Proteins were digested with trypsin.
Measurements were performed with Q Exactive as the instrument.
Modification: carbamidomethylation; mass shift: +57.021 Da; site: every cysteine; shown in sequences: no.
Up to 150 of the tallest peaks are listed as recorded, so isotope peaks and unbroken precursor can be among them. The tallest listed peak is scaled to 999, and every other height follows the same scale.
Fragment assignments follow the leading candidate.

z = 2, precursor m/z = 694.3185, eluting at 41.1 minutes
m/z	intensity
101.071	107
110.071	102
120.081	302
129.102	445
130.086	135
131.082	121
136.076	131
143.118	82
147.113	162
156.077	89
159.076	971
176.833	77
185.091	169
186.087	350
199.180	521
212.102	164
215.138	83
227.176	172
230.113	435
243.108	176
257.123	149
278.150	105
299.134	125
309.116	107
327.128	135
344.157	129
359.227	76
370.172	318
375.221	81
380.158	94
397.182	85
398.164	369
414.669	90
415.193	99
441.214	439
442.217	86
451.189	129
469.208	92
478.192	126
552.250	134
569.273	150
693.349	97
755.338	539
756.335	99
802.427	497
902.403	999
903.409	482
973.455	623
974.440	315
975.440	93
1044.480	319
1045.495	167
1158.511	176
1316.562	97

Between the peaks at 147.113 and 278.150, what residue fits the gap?
Gap 131.037: methionine (M), residue mass 131.040.

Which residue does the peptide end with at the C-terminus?
K, that is, lysine.

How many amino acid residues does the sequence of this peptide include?
It has 13 residues.

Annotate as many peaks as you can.
147.113 -> y1 +K, 278.150 -> y2 +M, 441.214 -> y3 +Y, 569.273 -> y4 +Q, 755.338 -> y6 +GE, 902.403 -> y7 +F, 973.455 -> y8 +A, 1044.480 -> y9 +A, 1158.511 -> y10 +N, 159.076 -> b2 +TG, 230.113 -> b3 +A, 344.157 -> b4 +N, 415.193 -> b5 +A, 129.102 -> y1-H2O, 130.086 -> y1-NH3, 552.250 -> y4-NH3, 212.102 -> b3-H2O, 327.128 -> b4-NH3, 397.182 -> b5-H2O, 398.164 -> b5-NH3, 469.208 -> b6-NH3, 131.082 -> a2, 186.087 -> int. AN, 243.108 -> int. GAN, 257.123 -> int. ANA, 478.192 -> int. GEQY, 101.071 -> Imm-Q, 120.081 -> Imm-F, 136.076 -> Imm-Y, 442.217 -> y3 M+1, 756.335 -> y6 M+1, 903.409 -> y7 M+1

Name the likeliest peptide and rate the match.
  TGANAAFGEQYMK	secure